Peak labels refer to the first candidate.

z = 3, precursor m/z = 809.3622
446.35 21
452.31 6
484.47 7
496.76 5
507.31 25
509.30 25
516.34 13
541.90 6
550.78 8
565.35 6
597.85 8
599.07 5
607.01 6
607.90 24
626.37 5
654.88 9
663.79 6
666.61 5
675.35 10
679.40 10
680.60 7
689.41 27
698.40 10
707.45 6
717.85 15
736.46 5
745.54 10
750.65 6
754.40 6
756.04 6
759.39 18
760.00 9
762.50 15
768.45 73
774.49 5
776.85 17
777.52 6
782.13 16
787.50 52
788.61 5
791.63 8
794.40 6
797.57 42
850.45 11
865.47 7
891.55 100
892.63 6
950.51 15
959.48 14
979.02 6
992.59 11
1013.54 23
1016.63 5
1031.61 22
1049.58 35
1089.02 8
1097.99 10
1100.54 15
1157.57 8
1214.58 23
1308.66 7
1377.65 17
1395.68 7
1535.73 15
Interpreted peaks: y4 = 452.31; y5 = 509.30; y7 = 679.40; y8 = 794.40; y9 = 891.55; y9^2 = 446.35; y10 = 992.59; y10^2 = 496.76; y11 = 1049.58; y12^2 = 607.01; y14^2 = 663.79; y15^2 = 707.45; b3 = 565.35; b5 = 736.46; b6 = 850.45; b7 = 1013.54; b7^2 = 507.31; b8 = 1100.54; b9 = 1157.57; b10 = 1214.58; b10^2 = 607.90; b11 = 1377.65; b11^2 = 689.41; b12^2 = 717.85; b13 = 1535.73; b13^2 = 768.45; b17^2 = 959.48; b19^2 = 1016.63; b20^2 = 1097.99; y8-NH3 = 777.52; y11-H2O = 1031.61; y11-H2O^2 = 516.34; y12-H2O^2 = 597.85; y13-H2O^2 = 626.37; y14-H2O = 1308.66; y14-H2O^2 = 654.88; y15-H2O = 1395.68; y15-H2O^2 = 698.40; b13-H2O^2 = 759.39; b15-H2O^2 = 865.47; b17-H2O^2 = 950.51; b18-H2O^2 = 979.02; b20-H2O^2 = 1089.02; y9 13C = 892.63
Matches:
1) (tmt)-MGM(ox)GNNYSGGYGTPDGLGGYGR [70%]
2) (tmt)-M(ox)GMGNNYSGGYGTPDGLGGYGR [30%]
Positional isomers that this scan does not fully resolve.
Protein match: Heterogeneous nuclear ribonucleoprotein H3 (HNRNPH3, P31942)
Observed mass: 2425.065 Da

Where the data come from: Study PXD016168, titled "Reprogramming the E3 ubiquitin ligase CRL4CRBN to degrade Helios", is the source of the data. Biological source: Homo sapiens. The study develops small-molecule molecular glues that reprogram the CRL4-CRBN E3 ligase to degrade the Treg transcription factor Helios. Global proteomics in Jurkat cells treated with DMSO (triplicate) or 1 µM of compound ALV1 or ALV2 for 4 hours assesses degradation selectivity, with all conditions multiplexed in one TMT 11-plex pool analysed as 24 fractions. Sample details: run type: fraction series; strain: Jurkat; material: cells; health: T-cell acute lymphoblastic leukemia cell line; time: 4 hours; tmt channels: vehicle (DMSO) x3, ALV1 1 µM, ALV2 1 µM; fraction: 15. Protein digestion was performed with trypsin. Fragmentation was carried out by CID, with Orbitrap Fusion Lumos as the instrument. MS2 resolution: low (0.5 m/z tolerance).